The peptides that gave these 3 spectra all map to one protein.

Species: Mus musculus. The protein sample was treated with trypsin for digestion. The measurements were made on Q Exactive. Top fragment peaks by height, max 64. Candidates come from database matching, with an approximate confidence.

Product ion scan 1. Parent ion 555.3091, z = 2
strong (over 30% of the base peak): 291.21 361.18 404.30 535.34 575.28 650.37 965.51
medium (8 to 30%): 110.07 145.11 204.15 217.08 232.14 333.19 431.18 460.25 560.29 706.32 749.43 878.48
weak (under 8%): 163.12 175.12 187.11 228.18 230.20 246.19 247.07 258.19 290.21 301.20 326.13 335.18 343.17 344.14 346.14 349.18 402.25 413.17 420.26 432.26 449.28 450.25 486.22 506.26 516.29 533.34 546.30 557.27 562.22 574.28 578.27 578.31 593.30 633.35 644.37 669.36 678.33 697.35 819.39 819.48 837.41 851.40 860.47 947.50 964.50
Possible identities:
#1 (itraq4)-SEVDMLK(itraq4) (very strong)
Fragment matches: 145.11 [intact tag], 204.15 [a1], 232.14 [b1], 247.07 [internal DM], 291.21 [y1], 326.13 [internal EVD-H2O], 333.19 [a2], 343.17 [b2-H2O], 344.14 [internal EVD], 346.14 [internal VDM], 361.18 [b2], 404.30 [y2], 432.26 [a3], 460.25 [b3], 535.34 [y3], 546.30 [parent-H2O++], 557.27 [b4-H2O], 575.28 [b4], 633.35 [y4-NH3], 650.37 [y4], 678.33 [a5], 706.32 [b5], 749.43 [y5], 860.47 [y6-H2O], 878.48 [y6]

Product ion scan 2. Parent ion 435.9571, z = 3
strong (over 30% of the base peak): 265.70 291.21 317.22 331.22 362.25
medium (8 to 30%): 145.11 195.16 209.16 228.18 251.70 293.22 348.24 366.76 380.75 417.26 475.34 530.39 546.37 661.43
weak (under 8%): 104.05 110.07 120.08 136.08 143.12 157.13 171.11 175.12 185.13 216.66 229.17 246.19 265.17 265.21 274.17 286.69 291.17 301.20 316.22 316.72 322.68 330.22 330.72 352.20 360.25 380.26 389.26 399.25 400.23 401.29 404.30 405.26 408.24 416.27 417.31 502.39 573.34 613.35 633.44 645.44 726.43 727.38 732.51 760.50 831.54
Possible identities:
#1 (itraq4)-K(itraq4)LMVALAK(itraq4) (strong)
Fragment matches: 104.05 [immonium M], 143.12 [internal VA-CO], 145.11 [intact tag], 157.13 [internal AL-CO], 171.11 [internal VA], 185.13 [internal AL], 209.16 [b1++], 265.70 [b2++], 291.21 [y1], 331.22 [b3++], 362.25 [y2], 380.75 [b4++], 416.27 [b5++], 417.31 [b1], 475.34 [y3], 502.39 [a2], 530.39 [b2], 546.37 [y4], 633.44 [a3], 645.44 [y5], 661.43 [b3], 732.51 [a4], 760.50 [b4], 831.54 [b5]

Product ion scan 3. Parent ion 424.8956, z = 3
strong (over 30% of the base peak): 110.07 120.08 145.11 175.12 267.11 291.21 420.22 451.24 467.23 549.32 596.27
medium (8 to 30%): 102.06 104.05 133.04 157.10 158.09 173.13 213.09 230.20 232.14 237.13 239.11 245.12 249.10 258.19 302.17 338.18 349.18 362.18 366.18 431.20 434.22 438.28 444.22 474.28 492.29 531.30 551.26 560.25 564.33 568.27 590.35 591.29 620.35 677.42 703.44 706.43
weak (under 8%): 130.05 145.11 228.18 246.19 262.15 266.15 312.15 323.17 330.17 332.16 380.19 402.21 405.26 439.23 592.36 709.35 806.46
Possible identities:
#1 (ac)-STVHEILC(cam)K(itraq4) (very strong)
Fragment matches: 102.06 [a1], 110.07 [immonium H], 130.05 [b1], 133.04 [immonium C(cam)], 145.11 [intact tag], 213.09 [b2-H2O], 291.21 [y1], 312.15 [b3-H2O], 330.17 [b3], 338.18 [internal TVH], 362.18 [internal HEI-H2O], 366.18 [internal VHE], 380.19 [internal HEI], 434.22 [y2-NH3], 439.23 [a4], 451.24 [y2], 467.23 [b4], 564.33 [y3], 568.27 [a5], 596.27 [b5], 677.42 [y4], 709.35 [b6], 806.46 [y5]

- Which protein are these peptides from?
  Annexin A2 (Anxa2, P07356).

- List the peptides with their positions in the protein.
  STVHEILCK (2-10), KLMVALAK (169-176), SEVDMLK (296-302).

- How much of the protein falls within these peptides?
  They cover 7% of the protein, 24 of its 339 residues.